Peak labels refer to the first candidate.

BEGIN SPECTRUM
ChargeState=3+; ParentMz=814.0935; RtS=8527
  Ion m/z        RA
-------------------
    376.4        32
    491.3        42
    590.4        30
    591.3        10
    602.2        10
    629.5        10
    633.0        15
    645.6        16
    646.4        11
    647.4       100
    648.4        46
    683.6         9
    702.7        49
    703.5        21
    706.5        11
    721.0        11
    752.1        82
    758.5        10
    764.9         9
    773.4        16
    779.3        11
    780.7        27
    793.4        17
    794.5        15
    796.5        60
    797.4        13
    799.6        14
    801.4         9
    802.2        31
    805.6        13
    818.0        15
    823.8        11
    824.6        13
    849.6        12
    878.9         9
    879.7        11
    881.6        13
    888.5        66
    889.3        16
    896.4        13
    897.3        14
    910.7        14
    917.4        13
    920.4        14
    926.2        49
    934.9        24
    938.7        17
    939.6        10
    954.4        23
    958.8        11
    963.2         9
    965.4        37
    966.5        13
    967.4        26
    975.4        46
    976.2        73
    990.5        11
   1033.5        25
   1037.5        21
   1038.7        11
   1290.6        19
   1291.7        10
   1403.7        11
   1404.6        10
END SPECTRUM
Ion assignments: 376.4: y1 +K(+229.16), 491.3: y2 +D, 590.4: y3 +V, 647.4: y4 +G, 881.6: y6 +SF, 938.7: y7 +G, 1037.5: y8 +V, 934.9: y16²⁺, 802.2: b6, 965.4: b7 +Y, 1290.6: b10 +PDL, 1403.7: b11 +I, 702.7: b11²⁺, 752.1: b12²⁺ +V, 780.7: b13²⁺ +G, 823.8: b14²⁺ +S, 926.2: b16²⁺ +FG, 975.4: b17²⁺ +V, 1033.5: b18²⁺ +D, 629.5: y4-H2O, 888.5: b15-H2O²⁺, 591.3: y3 M+1, 648.4: y4 M+1, 939.6: y7 M+1, 966.5: b7 M+1, 1038.7: y8 M+1, 1291.7: b10 M+1, 1404.6: b11 M+1
Leading candidate: (+229.16)-DLDGN(+0.98)GYPDLIVGSFGVDK(+229.16) (prob. 85%)
Mods: a TMT 6/10/11-plex tag on the N-terminus, deamidation on N5 and a TMT 6/10/11-plex tag on K19
Formula: C104[13C]8H172N22[15N]2O36
Share of listed intensity explained: 59%
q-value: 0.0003
Source protein: Integrin alpha-5 (ITGA5, P08648)
Residues: 465-483
Species: Homo sapiens
Neutral mass: 2439.259 Da
Stretches of unproven order: D1-D3, G4-G6, P8-L10

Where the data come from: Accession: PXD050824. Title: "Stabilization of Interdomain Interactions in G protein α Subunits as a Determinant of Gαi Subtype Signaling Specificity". Biological source: Homo sapiens. Proximity-labeling proteomics compared the interaction partners of the closely related G protein subunits Gαi1 and Gαi2 to explain why Gαi1 engages targets such as PDZ-RhoGEF more strongly. Labeled proteins were digested on bead, multiplexed with TMT 11-plex and fractionated, so each run mixes all conditions. Proteolysis was carried out with trypsin. These are CID spectra acquired on Orbitrap Fusion. Fragment masses are of low resolution, good to about 0.5 m/z.